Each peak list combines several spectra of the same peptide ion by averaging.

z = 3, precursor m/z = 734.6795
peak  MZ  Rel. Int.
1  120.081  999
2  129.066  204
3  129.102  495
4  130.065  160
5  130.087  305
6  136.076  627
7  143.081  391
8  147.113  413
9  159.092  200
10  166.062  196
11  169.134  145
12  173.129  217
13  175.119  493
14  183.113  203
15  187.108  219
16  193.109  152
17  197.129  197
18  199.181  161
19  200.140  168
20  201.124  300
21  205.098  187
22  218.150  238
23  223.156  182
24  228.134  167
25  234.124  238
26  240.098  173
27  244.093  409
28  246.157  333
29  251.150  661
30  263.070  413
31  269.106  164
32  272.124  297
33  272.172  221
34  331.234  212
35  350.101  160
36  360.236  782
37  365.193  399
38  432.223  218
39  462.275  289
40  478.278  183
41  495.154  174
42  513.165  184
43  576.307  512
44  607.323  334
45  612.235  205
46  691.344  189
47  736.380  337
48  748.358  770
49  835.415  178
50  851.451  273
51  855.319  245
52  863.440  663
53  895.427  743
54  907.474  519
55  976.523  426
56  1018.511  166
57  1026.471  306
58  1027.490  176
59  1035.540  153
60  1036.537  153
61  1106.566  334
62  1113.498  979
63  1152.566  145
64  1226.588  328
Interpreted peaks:
129.102 y1-H2O
130.087 y1-NH3
136.076 imm(Y)
147.113 y1
200.140 y2-H2O
201.124 y2-NH3
218.150 y2
263.070 b2
331.234 y3
350.101 b3
462.275 y4
495.154 b4-H2O
513.165 b4
612.235 b5
855.319 b7
907.474 y9
1018.511 y10-NH3
1035.540 y10
1036.537 y10+i
1106.566 y11
Top hit: M[+15.9949]DSYVDQLQAQGGSMIMLAK
Probability correct: 99%
Chemical formula: C92H152N24O32S3
Protein: Fumarate hydratase class I, aerobic (fumA, P0AC33)
Residues: 444-463
Taxon: Escherichia coli

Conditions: Sample organism: Escherichia coli. The experiment used HCD for fragmentation.